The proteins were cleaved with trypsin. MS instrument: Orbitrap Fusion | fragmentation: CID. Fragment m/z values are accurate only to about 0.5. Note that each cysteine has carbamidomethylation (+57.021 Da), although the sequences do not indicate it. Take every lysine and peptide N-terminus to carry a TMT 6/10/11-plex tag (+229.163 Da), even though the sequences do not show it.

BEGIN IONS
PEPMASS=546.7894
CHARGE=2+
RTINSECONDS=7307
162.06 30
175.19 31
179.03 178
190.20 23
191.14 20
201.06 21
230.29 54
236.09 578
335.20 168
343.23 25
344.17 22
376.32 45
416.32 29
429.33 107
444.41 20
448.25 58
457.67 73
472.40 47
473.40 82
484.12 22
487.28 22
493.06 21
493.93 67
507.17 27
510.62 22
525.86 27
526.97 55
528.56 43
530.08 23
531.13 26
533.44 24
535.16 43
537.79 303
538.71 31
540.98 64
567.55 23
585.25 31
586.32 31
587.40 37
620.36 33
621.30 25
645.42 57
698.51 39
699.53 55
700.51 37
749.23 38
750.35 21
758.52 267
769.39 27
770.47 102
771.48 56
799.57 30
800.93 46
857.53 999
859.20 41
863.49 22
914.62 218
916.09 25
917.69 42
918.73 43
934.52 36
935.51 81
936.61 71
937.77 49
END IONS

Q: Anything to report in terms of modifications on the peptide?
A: None.

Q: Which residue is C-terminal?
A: C = cysteine.

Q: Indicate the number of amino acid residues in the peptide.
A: It contains 8 residues.

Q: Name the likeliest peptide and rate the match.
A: WAGTLVGC (firm)

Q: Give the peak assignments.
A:
y1	179.03
y2	236.09
y3	335.20
b1	416.32
y4	448.25
b2	487.28
parent-H2O^2+	537.79
b4	645.42
b5	758.52
b6	857.53
b7	914.62

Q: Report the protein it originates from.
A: Uncharacterized protein (PAPYR_3431, A0ABQ8UPL8), residues 296 to 303.

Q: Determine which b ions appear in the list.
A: b1, b2, b4, b5, b6 and b7.

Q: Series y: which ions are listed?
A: y1, y2, y3 and y4.

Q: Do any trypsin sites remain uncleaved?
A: Missed cleavages: none.